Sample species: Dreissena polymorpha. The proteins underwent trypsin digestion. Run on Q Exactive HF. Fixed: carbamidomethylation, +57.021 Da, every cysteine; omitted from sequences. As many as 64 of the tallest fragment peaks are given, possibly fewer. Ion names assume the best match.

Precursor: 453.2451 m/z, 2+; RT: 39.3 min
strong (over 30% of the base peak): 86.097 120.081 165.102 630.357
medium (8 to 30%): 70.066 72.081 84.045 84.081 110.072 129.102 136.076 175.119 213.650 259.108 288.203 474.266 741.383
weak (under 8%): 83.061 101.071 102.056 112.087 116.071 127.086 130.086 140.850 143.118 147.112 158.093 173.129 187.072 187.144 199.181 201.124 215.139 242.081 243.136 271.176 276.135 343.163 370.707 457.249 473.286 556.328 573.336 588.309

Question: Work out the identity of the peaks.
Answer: y(1) +R = 175.119; y(2) +I = 288.203; y(4) +GE = 474.266; y(5) +V = 573.336; y(6) +G = 630.357; b(2) +FQ = 276.135; y(1)-NH3 = 158.093; y(2)-NH3 = 271.176; y(7)-NH3 = 741.383; y(7)-H2O^2 = 370.707; b(2)-NH3 = 259.108; internal-GE = 187.072; internal-EI-CO = 215.139; internal-EI = 243.136; internal-GVGE = 343.163; immonium V = 72.081; immonium E-H2O = 84.045; immonium L/I = 86.097; immonium Q = 101.071; immonium E = 102.056; immonium R-NH3 = 112.087; immonium F = 120.081

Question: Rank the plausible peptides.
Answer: FQGVGEIR
ID confidence: very high, 99%

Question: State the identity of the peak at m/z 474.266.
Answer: m/z 474.266 corresponds to y(4), i.e. the last 4 residues (GEIR), charge 1+.

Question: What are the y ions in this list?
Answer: y1, y2, y4, y5 and y6.